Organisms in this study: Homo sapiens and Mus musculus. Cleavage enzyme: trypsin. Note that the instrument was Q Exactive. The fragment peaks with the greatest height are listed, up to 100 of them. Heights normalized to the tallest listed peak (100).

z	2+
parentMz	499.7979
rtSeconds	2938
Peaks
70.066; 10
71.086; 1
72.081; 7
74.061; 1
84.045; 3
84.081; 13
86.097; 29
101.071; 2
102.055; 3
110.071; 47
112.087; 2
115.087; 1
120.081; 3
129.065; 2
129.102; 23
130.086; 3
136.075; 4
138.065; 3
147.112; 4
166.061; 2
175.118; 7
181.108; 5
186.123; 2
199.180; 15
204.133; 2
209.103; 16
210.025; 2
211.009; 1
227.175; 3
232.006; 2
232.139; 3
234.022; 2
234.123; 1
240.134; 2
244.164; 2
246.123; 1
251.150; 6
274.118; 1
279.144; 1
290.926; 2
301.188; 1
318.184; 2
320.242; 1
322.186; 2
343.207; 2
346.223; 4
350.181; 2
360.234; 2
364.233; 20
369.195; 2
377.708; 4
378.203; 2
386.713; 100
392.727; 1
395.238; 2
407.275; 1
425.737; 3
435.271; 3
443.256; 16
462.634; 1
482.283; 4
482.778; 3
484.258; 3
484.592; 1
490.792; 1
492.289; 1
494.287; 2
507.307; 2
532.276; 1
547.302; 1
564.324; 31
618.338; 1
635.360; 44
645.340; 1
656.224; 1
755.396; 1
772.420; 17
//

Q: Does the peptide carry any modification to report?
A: No, nothing to report.

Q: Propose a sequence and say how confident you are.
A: LLHAGFKGR - 99%

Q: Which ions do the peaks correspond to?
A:
- 84.081: K-NH3 immonium
- 86.097: L/I immonium
- 101.071: int(AG-CO)
- 110.071: H immonium
- 112.087: R-NH3 immonium
- 120.081: F immonium
- 129.065: int(AG)
- 175.118: y1
- 181.108: int(HA-CO)
- 186.123: int(KG)
- 199.180: a2
- 209.103: int(HA)
- 227.175: b2
- 232.139: y2
- 251.150: int(LH)
- 318.184: y6^2+
- 322.186: int(LHA)
- 343.207: y3-NH3
- 346.223: b3-H2O
- 360.234: y3
- 364.233: b3
- 378.203: y7-NH3^2+
- 386.713: y7^2+
- 407.275: a4
- 435.271: b4
- 443.256: y8^2+
- 490.792: precursor-H2O^2+
- 492.289: b5
- 507.307: y4
- 547.302: y5-NH3
- 564.324: y5
- 618.338: y6-NH3
- 635.360: y6
- 755.396: y7-NH3
- 772.420: y7